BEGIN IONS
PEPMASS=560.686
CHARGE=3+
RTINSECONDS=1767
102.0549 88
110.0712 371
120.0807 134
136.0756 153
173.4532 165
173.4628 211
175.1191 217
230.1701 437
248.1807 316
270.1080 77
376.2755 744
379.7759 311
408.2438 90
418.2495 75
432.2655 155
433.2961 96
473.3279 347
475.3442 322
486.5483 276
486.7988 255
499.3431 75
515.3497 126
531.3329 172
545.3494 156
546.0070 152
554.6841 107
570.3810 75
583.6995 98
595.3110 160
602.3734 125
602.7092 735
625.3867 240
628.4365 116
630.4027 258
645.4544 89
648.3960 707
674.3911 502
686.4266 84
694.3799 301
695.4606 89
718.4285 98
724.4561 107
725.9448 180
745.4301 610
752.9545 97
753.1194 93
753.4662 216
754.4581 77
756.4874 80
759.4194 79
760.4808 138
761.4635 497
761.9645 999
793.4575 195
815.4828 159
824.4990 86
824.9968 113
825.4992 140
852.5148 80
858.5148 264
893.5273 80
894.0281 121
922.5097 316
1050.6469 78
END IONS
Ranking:
  (tmt)-STIVYEILK(tmt)R (firm, 99%)
Mods: a TMT 6/10/11-plex tag on the N-terminus and a TMT 6/10/11-plex tag on K9
Chemical formula: C72[13C]8H136N16[15N]2O20
Calculated monoisotopic mass: 1679.0387 Da
Matched intensity: 21%
Source protein: Anoctamin-1 (ANO1, Q5XXA6)
Taxon: Homo sapiens
Peak assignments: 102.05 = E immonium; 136.08 = Y immonium; 175.12 = y1; 230.17 = whole tag; 379.78 = y4^2+; 418.25 = b2; 515.35 = y2-NH3; 531.33 = b3; 554.68 = prec-H2O^3+; 628.44 = y3-NH3; 630.40 = b4; 645.45 = y3; 753.47 = b9^2+; 793.46 = b5; 922.51 = b6; 1050.65 = y6

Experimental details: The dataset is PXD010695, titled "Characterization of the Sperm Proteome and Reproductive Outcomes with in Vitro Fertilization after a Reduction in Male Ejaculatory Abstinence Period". Taxonomy: Homo sapiens. The sample: material: sperm from semen; clinical group: normal. Enzyme: trypsin. Measured on Orbitrap Fusion (HCD).